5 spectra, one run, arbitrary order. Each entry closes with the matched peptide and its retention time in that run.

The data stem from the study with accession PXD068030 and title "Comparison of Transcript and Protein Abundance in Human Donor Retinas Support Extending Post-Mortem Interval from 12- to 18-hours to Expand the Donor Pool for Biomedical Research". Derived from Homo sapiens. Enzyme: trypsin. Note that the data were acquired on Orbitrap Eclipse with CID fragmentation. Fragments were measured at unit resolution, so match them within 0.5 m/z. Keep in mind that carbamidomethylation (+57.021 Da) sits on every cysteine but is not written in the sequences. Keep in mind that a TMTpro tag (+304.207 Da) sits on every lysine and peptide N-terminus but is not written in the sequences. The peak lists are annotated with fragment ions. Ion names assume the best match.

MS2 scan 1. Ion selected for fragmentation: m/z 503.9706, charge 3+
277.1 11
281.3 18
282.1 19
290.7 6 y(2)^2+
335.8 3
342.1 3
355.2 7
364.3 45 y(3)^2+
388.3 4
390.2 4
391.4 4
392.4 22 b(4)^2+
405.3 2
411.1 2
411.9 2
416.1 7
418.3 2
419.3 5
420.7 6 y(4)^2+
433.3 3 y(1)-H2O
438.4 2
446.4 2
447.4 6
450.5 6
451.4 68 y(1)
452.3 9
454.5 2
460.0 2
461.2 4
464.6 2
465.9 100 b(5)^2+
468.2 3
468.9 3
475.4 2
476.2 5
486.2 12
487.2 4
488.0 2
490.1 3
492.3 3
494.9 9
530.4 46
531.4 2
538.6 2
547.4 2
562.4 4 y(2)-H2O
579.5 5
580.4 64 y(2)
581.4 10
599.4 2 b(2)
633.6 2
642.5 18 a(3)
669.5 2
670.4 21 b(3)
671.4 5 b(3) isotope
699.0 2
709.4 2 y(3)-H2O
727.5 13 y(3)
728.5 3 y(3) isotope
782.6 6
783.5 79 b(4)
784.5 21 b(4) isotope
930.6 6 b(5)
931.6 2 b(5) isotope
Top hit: FFALFEK
Match probability: 99%
Retention time: 92.2 min

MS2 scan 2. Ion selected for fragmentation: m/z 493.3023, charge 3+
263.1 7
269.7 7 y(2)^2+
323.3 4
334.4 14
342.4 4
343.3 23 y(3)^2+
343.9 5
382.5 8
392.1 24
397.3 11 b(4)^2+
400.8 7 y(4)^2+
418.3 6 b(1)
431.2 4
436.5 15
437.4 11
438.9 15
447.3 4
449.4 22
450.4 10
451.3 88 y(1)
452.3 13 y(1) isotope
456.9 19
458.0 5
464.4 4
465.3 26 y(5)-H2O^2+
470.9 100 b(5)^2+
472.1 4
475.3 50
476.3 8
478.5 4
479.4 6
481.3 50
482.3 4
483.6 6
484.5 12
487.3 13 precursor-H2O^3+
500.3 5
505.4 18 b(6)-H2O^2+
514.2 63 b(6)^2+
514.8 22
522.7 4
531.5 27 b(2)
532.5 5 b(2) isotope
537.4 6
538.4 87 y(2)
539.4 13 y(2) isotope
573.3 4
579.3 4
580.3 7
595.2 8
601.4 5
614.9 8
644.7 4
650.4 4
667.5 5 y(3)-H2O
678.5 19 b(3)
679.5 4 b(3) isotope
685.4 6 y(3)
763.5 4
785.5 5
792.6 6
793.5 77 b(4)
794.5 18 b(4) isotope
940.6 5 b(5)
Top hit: LLFDFSK
Match probability: 98%
Retention time: 83.6 min

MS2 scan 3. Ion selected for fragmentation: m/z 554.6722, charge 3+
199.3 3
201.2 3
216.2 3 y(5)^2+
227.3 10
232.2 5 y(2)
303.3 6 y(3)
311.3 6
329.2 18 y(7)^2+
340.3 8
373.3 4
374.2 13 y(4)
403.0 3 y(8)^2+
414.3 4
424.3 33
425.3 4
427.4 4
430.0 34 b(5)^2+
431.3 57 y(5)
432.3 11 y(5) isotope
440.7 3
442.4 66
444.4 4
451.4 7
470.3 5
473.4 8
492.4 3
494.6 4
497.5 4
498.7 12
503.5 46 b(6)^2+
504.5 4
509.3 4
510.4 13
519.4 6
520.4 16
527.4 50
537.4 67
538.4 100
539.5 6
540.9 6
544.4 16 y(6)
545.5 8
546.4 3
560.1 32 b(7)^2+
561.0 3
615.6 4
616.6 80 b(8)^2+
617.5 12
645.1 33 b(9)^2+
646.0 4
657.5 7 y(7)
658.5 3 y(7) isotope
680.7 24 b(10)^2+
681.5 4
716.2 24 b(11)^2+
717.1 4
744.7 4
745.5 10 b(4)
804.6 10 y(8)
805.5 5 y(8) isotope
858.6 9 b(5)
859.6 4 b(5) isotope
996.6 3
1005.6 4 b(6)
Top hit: VNLNIFLLGAAGR
Match probability: 99%
Retention time: 91.8 min

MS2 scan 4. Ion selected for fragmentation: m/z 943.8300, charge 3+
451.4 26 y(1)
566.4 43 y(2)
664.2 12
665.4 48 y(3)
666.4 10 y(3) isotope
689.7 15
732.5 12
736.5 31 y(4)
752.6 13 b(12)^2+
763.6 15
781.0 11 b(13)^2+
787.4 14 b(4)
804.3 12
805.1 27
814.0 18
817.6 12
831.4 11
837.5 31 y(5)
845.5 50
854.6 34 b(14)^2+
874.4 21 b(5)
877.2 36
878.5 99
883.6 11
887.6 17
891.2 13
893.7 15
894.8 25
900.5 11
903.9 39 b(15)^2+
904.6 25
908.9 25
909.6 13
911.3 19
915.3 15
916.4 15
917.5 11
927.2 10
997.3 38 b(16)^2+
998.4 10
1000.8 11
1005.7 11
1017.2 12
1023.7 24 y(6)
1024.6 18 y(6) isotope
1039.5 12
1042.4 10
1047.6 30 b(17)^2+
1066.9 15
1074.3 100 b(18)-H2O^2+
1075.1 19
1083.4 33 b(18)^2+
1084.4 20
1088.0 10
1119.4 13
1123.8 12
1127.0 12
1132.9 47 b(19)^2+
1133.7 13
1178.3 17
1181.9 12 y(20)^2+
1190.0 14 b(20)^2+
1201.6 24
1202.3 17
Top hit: YSTMSPLGSGAFGFVWTAVDK
Match probability: 99%
Retention time: 104.8 min

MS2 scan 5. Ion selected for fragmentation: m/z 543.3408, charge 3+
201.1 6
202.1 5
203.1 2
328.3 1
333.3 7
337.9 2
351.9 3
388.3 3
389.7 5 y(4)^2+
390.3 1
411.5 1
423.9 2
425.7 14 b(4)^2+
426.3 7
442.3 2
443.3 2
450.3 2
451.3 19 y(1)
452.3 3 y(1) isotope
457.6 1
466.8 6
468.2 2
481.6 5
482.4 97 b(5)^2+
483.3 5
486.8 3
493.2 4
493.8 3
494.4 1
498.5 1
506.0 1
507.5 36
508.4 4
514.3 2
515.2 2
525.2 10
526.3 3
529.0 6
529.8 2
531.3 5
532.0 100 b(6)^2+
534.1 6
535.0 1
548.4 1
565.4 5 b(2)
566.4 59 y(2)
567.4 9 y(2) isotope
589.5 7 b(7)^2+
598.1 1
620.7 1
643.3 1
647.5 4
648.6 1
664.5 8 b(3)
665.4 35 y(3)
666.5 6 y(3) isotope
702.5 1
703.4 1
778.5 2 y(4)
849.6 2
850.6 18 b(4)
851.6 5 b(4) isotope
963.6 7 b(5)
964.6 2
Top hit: LFVWIVDK
Match probability: 99%
Retention time: 97.4 min